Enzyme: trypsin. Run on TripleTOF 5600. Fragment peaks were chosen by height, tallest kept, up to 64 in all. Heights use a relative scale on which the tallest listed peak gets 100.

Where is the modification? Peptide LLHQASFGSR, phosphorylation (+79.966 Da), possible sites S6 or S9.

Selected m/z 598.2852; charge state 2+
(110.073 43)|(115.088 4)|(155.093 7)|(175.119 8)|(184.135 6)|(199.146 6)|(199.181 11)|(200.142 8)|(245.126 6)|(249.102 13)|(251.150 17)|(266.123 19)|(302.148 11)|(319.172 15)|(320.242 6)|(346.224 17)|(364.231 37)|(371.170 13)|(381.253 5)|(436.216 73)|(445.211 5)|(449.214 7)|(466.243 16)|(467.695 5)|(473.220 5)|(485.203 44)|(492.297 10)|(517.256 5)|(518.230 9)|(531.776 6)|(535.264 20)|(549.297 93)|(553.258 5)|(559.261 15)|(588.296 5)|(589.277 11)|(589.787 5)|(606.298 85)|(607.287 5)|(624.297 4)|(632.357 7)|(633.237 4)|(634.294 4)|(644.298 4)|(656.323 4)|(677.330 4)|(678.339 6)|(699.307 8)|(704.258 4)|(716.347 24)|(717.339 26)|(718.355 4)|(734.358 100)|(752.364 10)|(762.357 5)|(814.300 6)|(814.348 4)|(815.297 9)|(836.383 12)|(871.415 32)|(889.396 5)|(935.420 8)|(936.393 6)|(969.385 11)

y3 at 319.172 and y4 at 466.243 can be matched with the modification on S6, but not with it on S9. The modification is located at S6, i.e. LLHQAS[Phospho]FGSR.

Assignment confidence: near certain
Assigned peaks: 110.073 -> imm(H), 175.119 -> y1, 199.181 -> a2, 245.126 -> y2-NH3, 251.150 -> int(LH), 266.123 -> int(HQ), 302.148 -> y3-NH3, 319.172 -> y3, 346.224 -> b3-H2O, 364.231 -> b3, 436.216 -> y8-H3PO4 2+, 449.214 -> y4-NH3, 466.243 -> y4, 485.203 -> y8 2+, 492.297 -> b4, 535.264 -> y5-H3PO4, 549.297 -> parent-H3PO4 2+, 589.277 -> parent-H2O 2+, 606.298 -> y6-H3PO4, 632.357 -> b6-H3PO4, 633.237 -> y5, 734.358 -> y7-H3PO4, 815.297 -> y7-NH3, 871.415 -> y8-H3PO4, 969.385 -> y8